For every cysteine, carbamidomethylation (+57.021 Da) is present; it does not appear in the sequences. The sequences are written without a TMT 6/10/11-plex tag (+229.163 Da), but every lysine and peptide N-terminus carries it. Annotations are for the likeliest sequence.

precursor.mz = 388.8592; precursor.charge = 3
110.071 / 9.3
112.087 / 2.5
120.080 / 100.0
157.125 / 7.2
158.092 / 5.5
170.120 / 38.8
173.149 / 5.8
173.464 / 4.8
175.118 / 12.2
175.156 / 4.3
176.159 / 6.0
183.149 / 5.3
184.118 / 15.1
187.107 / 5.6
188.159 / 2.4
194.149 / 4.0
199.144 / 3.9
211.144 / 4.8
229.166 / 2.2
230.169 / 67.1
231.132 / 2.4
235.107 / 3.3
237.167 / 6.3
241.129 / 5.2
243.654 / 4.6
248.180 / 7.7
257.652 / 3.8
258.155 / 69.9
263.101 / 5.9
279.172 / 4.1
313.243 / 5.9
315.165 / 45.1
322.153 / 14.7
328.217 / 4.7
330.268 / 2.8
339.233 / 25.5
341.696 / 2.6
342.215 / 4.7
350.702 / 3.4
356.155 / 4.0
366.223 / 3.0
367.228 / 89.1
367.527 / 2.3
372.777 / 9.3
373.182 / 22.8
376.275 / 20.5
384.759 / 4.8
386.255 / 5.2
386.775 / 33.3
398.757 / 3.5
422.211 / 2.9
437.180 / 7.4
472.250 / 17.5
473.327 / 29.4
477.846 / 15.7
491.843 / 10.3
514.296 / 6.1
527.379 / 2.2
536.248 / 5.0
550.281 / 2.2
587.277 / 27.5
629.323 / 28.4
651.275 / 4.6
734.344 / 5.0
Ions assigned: 175.118 (y1); 322.153 (y2); 437.180 (y3); 536.248 (y4); 651.275 (y5); 367.228 (b1); 184.118 (b1 2+); 514.296 (b2); 257.652 (b2 2+); 629.323 (b3); 315.165 (b3 2+); 422.211 (b5 2+); 158.092 (y1-NH3); 258.155 (y2-CH4SO); 373.182 (y3-CH4SO); 472.250 (y4-CH4SO); 587.277 (y5-CH4SO); 734.344 (y6-CH4SO); 339.233 (a1); 367.527 (prec-CH4SO 3+); 235.107 (internal-FD-CO); 263.101 (internal-FD); 110.071 (Imm-H); 112.087 (Imm-R-NH3); 120.080 (Imm-F); 230.169 (tag ion)
Call: HFDVDM[+15.9949]R [99%]
Theoretical neutral mass: 1163.5596 Da; Mass error: -3.3 ppm; Explained intensity: 67%; Bonds covered: 6 of 6; Source protein: Uracil catabolism protein (CTHT_0027580, G0S764); Position in protein: 117-123; Protein's organism: Chaetomium thermophilum; Precursor neutral mass: 1163.556 Da; Residues the ladder does not order: none

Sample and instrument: The biological material was derived from Thermochaetoides thermophila. Sample conditions: strain: CGMCC 3.17990; material: mycelium; medium: CCM medium; time: 3 days growth; temperature: 30, 50 and 55 °C mixed in one TMT set; fraction: 12. Cleaved with trypsin. Spectra were recorded on Q Exactive Plus using HCD fragmentation.